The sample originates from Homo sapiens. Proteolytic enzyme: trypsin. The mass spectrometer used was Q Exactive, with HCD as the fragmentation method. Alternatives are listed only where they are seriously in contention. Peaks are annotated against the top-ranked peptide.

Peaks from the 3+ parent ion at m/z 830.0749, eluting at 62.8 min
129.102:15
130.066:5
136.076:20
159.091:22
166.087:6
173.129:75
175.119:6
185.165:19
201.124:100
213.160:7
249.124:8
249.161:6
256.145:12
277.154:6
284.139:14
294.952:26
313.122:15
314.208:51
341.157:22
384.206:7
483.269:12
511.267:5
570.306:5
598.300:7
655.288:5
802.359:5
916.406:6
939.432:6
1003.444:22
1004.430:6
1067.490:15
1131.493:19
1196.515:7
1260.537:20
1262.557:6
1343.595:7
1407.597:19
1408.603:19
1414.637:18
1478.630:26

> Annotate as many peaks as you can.
166.087 is y1; 313.122 is y2; 655.288 is y5; 802.359 is y6; 916.406 is y7; 1131.493 is y9; 1260.537 is y10; 1407.597 is y11; 1478.630 is y12; 201.124 is b2; 314.208 is b3; 249.124 is y2-CH4SO; 939.432 is y8-CH4SO; 1067.490 is y9-CH4SO; 1414.637 is y12-CH4SO; 173.129 is a2; 185.165 is internal IV-CO; 213.160 is internal IV; 256.145 is internal PW-CO; 284.139 is internal PW; 159.091 is immonium W; 1408.603 is y11 isotope

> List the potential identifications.
1. SIIVSAGPWVAFEQSNFRGEM(+15.99)F - 99%

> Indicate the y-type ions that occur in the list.
y1, y2, y5, y6, y7, y9, y10, y11 and y12.

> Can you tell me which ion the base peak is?
At m/z 201.124 the ion is b2, which denotes the first 2 residues (SI), charge 1+.

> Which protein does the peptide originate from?
Beta-crystallin B1 (CRYBB1, P53674), residues 93 to 114.

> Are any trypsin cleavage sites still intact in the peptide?
The chain stayed uncut after R18, which makes 1.